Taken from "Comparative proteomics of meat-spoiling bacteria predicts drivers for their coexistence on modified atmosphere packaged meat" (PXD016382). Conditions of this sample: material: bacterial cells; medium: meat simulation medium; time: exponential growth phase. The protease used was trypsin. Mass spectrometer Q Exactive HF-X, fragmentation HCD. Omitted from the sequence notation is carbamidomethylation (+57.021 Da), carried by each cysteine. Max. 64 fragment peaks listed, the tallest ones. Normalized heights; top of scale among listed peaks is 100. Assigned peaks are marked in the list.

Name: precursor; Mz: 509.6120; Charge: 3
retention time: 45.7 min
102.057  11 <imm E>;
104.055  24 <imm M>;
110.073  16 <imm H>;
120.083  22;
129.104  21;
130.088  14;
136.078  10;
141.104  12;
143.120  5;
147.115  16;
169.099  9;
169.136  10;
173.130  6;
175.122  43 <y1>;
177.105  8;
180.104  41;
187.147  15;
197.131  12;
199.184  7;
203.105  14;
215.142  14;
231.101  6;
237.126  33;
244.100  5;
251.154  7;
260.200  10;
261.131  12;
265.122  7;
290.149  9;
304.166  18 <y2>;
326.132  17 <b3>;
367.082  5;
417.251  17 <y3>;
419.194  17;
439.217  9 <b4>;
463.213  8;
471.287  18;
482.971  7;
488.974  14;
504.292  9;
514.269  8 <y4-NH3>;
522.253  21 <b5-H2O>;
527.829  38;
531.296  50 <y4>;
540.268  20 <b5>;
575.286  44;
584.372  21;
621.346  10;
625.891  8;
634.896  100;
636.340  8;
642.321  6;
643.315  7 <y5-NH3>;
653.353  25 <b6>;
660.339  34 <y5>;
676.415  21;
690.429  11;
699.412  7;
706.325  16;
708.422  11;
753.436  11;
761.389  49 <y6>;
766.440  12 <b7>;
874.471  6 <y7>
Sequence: MGHITILTENIER, confident, 99%
Chemical formula: C65H111N19O21S | Monoisotopic mass: 1525.7923 Da | Mass error: +14.3 ppm | From protein: N5-carboxyaminoimidazole ribonucleotide synthase (purK, A0AAW9K4F7) | Residues: 349-361 | Taxon: Carnobacterium maltaromaticum